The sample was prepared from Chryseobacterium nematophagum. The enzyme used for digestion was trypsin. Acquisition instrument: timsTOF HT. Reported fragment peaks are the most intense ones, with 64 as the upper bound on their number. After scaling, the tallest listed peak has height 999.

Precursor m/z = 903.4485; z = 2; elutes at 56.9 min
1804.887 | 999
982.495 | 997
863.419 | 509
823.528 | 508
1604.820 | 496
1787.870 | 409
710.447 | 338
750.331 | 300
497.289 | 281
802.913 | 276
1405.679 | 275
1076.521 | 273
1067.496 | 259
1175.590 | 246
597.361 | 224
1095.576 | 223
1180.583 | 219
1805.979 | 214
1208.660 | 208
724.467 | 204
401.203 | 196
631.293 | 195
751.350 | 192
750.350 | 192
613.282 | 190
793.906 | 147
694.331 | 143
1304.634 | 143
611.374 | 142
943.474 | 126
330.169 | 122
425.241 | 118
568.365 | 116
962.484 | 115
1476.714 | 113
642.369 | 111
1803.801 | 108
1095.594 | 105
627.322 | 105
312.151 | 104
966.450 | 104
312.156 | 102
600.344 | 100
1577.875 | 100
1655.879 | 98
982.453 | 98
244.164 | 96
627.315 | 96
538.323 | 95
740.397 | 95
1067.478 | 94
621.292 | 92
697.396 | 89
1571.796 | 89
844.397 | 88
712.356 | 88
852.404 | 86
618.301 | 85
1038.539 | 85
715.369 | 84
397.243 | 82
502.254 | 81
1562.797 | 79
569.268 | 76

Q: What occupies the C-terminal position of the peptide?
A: Lysine [K].

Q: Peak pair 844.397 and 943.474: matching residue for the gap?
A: The spacing comes out at 99.077. That corresponds to valine (V), residue mass 99.068.

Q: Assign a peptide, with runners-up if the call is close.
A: DTLATEVNVLEDFDPK
Estimated confidence: 99%

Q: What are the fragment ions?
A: 863.42 (y7), 750.33 (y6), 1405.68 (y12), 1076.52 (y9), 1175.59 (y10), 401.20 (b4), 631.29 (b6), 613.28 (b6-H2O), 694.33 (y12-H2O(2+)), 1304.63 (y11), 943.47 (b9), 330.17 (b3), 962.48 (y8), 1476.71 (y13), 312.16 (b3-H2O), 244.16 (y2), 621.29 (y5), 1571.80 (y14-H2O), 844.40 (b8), 712.36 (b7-H2O), 1038.54 (b10-H2O), 502.25 (b5)

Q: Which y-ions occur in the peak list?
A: y2, y5, y6, y7, y8, y9, y10, y11, y12 and y13.

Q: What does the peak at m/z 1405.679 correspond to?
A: The peak at m/z 1405.679 is assigned to y12, which represents the last 12 residues (TEVNVLEDFDPK), charge 1+.

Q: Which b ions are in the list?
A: b3, b4, b5, b6, b8 and b9.

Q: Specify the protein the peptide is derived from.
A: Sugar kinase (D1632_14255, A0A3M7LBB5), residues 94 to 109.